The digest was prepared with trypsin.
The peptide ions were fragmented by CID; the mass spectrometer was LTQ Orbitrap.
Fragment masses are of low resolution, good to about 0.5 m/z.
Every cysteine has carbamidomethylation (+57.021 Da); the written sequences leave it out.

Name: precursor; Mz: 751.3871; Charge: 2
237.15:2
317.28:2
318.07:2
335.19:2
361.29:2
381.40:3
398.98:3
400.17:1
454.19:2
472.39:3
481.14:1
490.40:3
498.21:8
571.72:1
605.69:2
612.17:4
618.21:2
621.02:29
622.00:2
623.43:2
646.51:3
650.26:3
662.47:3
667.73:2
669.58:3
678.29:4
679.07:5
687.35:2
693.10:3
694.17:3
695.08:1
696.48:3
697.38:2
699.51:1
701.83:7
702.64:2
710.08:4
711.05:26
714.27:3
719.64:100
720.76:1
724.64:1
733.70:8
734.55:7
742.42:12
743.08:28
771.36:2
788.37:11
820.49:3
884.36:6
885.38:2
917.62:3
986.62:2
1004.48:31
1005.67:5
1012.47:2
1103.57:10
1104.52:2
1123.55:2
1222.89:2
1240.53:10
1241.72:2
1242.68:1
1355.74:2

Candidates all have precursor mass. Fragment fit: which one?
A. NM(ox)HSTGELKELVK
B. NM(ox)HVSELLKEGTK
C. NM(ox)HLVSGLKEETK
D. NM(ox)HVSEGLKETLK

Option D.

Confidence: very high
Peak annotations:
- y9, 1004.48
- y11^2+, 621.02
- precursor-17^2+, 743.08
- precursor-18^2+, 742.42
- y7, 788.37
- y11, 1240.53
- y10, 1103.57
- b4, 498.21
- b8, 884.36
- y9 isotope, 1005.67
- y8, 917.62
- b6, 714.27
- y4, 490.40
- b3, 398.98
- y10 isotope, 1104.52
- y3, 361.29
- b12, 1355.74
- b9, 1012.47
- y9-18, 986.62
- b10-18, 1123.55
- y11 isotope, 1241.72
- b8 isotope, 885.38
- b4-17, 481.14